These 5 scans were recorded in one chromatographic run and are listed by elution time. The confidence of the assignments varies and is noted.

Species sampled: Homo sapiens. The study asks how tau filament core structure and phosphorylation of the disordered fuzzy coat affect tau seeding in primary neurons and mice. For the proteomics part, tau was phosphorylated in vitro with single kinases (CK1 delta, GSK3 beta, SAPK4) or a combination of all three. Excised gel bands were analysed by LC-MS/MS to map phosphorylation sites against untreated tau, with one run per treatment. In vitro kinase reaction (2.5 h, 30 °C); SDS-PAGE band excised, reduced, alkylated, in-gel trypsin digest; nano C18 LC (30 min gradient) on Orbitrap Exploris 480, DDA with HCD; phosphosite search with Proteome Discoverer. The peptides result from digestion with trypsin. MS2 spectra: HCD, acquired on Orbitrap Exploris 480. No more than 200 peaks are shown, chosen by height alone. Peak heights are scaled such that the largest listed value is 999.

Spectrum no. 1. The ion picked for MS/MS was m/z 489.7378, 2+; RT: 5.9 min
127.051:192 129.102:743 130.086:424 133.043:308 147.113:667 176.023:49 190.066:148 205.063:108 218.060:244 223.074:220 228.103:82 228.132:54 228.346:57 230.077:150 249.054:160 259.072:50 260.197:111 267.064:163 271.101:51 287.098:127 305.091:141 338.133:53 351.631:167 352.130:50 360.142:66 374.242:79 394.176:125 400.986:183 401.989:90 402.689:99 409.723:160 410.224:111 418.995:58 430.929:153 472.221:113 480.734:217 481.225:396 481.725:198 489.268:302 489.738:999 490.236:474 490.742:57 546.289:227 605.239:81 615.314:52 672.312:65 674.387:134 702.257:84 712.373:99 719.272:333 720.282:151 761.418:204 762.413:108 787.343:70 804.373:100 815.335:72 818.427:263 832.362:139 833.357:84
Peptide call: C[Carbamidomethyl]GSKD[Carbamidomethyl]NIK (prob. 70%)
What each peak is:
m/z 489.738: precursor^2
m/z 129.102: y1-H2O
m/z 147.113: y1
m/z 490.236: precursor^2 isotope
m/z 130.086: y1-NH3
m/z 481.225: precursor-NH3^2
m/z 719.272: b6
m/z 133.043: a1
m/z 818.427: y7
m/z 218.060: b2
m/z 546.289: y4
m/z 480.734: precursor-H2O^2
m/z 761.418: y6
m/z 481.725: precursor-NH3^2 isotope
m/z 351.631: b6-NH3^2
m/z 409.723: y7^2
m/z 190.066: a2
m/z 305.091: b3
m/z 832.362: b7
m/z 674.387: y5
m/z 287.098: internal D[Carbamidomethyl]N
m/z 260.197: y2
m/z 410.224: y7^2 isotope
m/z 804.373: a7
m/z 702.257: b6-NH3
m/z 605.239: b5
m/z 374.242: y3
m/z 815.335: b7-NH3
m/z 360.142: b6^2
m/z 490.742: precursor^2 2nd isotope
m/z 352.130: b6-NH3^2 isotope

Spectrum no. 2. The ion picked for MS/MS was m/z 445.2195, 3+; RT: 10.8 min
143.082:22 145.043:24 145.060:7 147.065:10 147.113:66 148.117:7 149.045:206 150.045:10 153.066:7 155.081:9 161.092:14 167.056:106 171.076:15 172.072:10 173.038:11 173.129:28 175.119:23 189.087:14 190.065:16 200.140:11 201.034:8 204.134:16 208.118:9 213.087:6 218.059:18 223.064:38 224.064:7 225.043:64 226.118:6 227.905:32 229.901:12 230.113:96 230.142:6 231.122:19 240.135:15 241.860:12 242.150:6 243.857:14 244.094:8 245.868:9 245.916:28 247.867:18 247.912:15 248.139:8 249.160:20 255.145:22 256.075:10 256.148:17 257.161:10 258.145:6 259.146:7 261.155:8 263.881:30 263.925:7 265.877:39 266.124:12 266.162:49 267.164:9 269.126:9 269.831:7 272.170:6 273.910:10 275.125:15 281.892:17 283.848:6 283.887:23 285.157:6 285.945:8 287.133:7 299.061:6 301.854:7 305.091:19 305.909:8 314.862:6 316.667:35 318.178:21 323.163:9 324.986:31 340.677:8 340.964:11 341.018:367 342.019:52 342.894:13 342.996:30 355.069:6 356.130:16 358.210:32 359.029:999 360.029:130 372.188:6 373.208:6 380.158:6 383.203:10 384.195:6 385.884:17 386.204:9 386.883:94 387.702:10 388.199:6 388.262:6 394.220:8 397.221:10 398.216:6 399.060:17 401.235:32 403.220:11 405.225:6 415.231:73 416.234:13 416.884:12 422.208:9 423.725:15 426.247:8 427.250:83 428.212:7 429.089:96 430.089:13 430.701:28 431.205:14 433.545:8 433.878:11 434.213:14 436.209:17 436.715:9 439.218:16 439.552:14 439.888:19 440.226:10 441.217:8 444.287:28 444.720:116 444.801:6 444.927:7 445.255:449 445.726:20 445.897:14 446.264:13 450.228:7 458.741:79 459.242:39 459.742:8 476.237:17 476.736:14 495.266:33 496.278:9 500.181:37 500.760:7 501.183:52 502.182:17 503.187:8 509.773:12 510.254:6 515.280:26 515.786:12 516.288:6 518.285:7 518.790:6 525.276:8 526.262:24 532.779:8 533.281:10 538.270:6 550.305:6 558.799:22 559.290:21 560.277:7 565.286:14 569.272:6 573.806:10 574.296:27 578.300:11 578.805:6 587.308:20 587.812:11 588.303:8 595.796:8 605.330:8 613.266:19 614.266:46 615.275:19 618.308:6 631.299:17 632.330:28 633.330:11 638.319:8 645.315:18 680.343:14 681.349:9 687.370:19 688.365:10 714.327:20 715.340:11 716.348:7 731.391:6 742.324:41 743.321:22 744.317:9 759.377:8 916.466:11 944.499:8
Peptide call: C[Carbamidomethyl]GSLGNIHHKPGG (prob. 90%)
PTMs: carbamidomethylation on C1 | Elemental formula: C55H88N20O17S | Intensity explained: 11% | Bond coverage: 9 of 12 | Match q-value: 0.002 | From protein: Microtubule-associated protein tau (MAPT, P10636) | Peptide ends: one end was not made by the enzyme | Residues whose order the peaks leave open: G5-N6, P11-G13
What each peak is:
m/z 230.113: y3
m/z 458.741: y9^2
m/z 459.242: y9^2 isotope
m/z 316.667: y6^2
m/z 495.266: y5
m/z 358.210: y4
m/z 632.330: y6
m/z 515.280: y10^2
m/z 558.799: y11^2
m/z 587.308: y12^2
m/z 305.091: b3
m/z 439.888: precursor-H2O^3 2nd isotope
m/z 218.059: b2
m/z 190.065: a2
m/z 439.218: precursor-H2O^3
m/z 439.552: precursor-H2O^3 isotope
m/z 515.786: y10^2 isotope
m/z 578.300: y12-H2O^2
m/z 916.466: y9
m/z 633.330: y6 isotope
m/z 587.812: y12^2 isotope
m/z 440.226: precursor-H2O^3 3rd isotope
m/z 459.742: y9^2 2nd isotope
m/z 248.139: y5^2
m/z 450.228: y9-NH3^2
m/z 516.288: y10^2 2nd isotope
m/z 578.805: y12-H2O^2 isotope
m/z 373.208: y7^2

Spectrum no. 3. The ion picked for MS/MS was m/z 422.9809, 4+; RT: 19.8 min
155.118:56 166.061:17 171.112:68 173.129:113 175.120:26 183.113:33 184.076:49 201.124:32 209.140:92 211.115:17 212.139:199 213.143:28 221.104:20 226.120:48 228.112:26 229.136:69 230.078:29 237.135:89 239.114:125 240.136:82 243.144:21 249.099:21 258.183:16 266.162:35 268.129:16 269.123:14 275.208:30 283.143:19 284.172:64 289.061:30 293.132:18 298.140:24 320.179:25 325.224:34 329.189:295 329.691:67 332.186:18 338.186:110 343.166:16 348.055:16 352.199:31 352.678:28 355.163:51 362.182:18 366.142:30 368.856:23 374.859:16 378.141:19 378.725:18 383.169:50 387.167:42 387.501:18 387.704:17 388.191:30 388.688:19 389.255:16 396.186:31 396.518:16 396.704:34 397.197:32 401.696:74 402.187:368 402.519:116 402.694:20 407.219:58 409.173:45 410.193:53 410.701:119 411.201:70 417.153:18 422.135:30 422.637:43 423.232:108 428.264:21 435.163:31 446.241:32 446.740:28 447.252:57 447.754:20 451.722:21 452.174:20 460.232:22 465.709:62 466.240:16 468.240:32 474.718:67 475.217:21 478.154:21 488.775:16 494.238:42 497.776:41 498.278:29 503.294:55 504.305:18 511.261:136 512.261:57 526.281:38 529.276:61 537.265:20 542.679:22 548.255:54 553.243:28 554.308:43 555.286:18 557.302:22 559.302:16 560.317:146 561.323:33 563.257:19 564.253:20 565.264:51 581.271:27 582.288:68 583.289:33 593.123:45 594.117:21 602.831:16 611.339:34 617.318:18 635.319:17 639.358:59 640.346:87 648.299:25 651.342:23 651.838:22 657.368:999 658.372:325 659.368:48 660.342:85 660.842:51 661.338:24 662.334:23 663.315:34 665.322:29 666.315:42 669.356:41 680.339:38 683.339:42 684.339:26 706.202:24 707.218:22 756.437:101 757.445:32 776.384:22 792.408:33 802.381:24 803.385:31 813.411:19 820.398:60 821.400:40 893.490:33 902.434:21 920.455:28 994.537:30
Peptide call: IGS[Dehydrated]LDNITHVPGGGNKK (prob. 65%); IGSLD[Dehydrated]NITHVPGGGNKK (prob. 20%)
These differ only in where the modification sits.
From protein: Microtubule-associated protein tau (MAPT, P10636)
What each peak is for the leading candidate:
m/z 657.368: y7
m/z 658.372: y7 isotope
m/z 329.189: y7^2
m/z 212.139: a3
m/z 560.317: y6
m/z 511.261: internal PGGGNK
m/z 239.114: internal TH
m/z 756.437: y8
m/z 209.140: internal HV-CO
m/z 237.135: internal HV
m/z 640.346: y7-NH3
m/z 660.342: y13-NH3^2
m/z 240.136: b3
m/z 582.288: b6
m/z 171.112: b2
m/z 329.691: y7^2 isotope
m/z 447.252: y9^2
m/z 512.261: internal PGGGNK isotope
m/z 155.118: internal S[Dehydrated]L-CO
m/z 503.294: y5
m/z 565.264: b6-NH3
m/z 355.163: internal GS[Dehydrated]LD
m/z 660.842: y13-NH3^2 isotope
m/z 383.169: internal PGGGN
m/z 554.308: y11^2
m/z 497.776: y10^2
m/z 611.339: y12^2
m/z 561.323: y6 isotope
m/z 183.113: internal S[Dehydrated]L
m/z 893.490: y9
m/z 583.289: b6 isotope
m/z 468.240: b5
m/z 757.445: y8 isotope
m/z 446.241: y13^3
m/z 352.199: internal ITH
m/z 994.537: y10
m/z 275.208: y2
m/z 230.078: internal DN
m/z 498.278: y10^2 isotope
m/z 213.143: a3 isotope
m/z 298.140: internal S[Dehydrated]LD
m/z 661.338: y13-NH3^2 2nd isotope
m/z 428.264: y4-H2O
m/z 243.144: internal NK
m/z 221.104: internal TH-H2O
m/z 447.754: y9^2 isotope
m/z 332.186: y10^3
m/z 378.725: y8^2
m/z 389.255: y3
m/z 488.775: y10-H2O^2
m/z 602.831: y12-NH3^2
m/z 258.183: y2-NH3
m/z 466.240: internal NITH
m/z 269.123: internal PGGG

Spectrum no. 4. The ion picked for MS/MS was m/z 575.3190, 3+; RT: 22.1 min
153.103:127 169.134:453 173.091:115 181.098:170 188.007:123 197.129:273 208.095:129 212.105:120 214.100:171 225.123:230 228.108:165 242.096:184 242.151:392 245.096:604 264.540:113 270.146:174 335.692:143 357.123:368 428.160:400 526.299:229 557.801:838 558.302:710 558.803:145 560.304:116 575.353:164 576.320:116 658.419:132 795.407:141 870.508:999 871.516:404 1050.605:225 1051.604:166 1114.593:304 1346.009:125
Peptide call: LQTAPVPM[Oxidation]PDLK[Carbamidomethyl]NVK (prob. 25%); LQTAPVPM[Oxidation]PDLKNVK[Carbamidomethyl] (prob. 5%); LQTAPVPM[Oxidation]PD[Carbamidomethyl]LKNVK (prob. 5%)
These differ only in where the modification sits.
What each peak is for the leading candidate:
m/z 870.508: y7
m/z 557.801: y9^2
m/z 558.302: y9^2 isotope
m/z 871.516: y7 isotope
m/z 242.151: b2
m/z 1114.593: y9
m/z 225.123: b2-NH3
m/z 270.146: internal TAP
m/z 558.803: y9^2 2nd isotope
m/z 658.419: y5

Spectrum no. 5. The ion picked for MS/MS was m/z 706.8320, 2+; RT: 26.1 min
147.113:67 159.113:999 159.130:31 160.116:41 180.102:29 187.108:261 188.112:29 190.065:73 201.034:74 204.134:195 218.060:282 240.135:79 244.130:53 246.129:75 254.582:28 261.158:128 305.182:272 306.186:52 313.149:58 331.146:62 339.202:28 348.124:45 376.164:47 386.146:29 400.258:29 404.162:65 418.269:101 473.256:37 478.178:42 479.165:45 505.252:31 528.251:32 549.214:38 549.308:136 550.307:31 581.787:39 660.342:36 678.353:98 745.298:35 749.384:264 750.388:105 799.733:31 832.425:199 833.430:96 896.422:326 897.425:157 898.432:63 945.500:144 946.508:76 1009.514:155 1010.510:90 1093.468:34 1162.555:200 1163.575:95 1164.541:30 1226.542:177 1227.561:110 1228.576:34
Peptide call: SVGC[Carbamidomethyl]IM[Oxidation]AEMITGK (prob. 50%); SVGC[Carbamidomethyl]IM[Oxidation]AEMLTGK (prob. 50%)
Mass alone cannot separate the I and L versions.
What each peak is for the leading candidate:
m/z 159.113: a2
m/z 896.422: y8
m/z 218.060: internal GC[Carbamidomethyl]
m/z 305.182: y3
m/z 749.384: y7
m/z 187.108: b2
m/z 1162.555: y11-CH4SO
m/z 832.425: y8-CH4SO
m/z 204.134: y2
m/z 1226.542: y11
m/z 897.425: y8 isotope
m/z 1009.514: y9
m/z 549.308: y5
m/z 750.388: y7 isotope
m/z 418.269: y4
m/z 678.353: y6
m/z 833.430: y8-CH4SO isotope
m/z 1010.510: y9 isotope
m/z 190.065: internal GC[Carbamidomethyl]-CO
m/z 147.113: y1
m/z 404.162: b4
m/z 898.432: y8 2nd isotope
m/z 331.146: internal GC[Carbamidomethyl]I
m/z 244.130: b3
m/z 306.186: y3 isotope
m/z 376.164: a4
m/z 348.124: internal M[Oxidation]AE
m/z 479.165: internal M[Oxidation]AEM
m/z 478.178: internal GC[Carbamidomethyl]IM[Oxidation]
m/z 160.116: a2 isotope
m/z 473.256: y9-CH4SO^2
m/z 660.342: y6-H2O
m/z 550.307: y5 isotope
m/z 505.252: y9^2
m/z 386.146: b4-H2O
m/z 188.112: b2 isotope
m/z 400.258: y4-H2O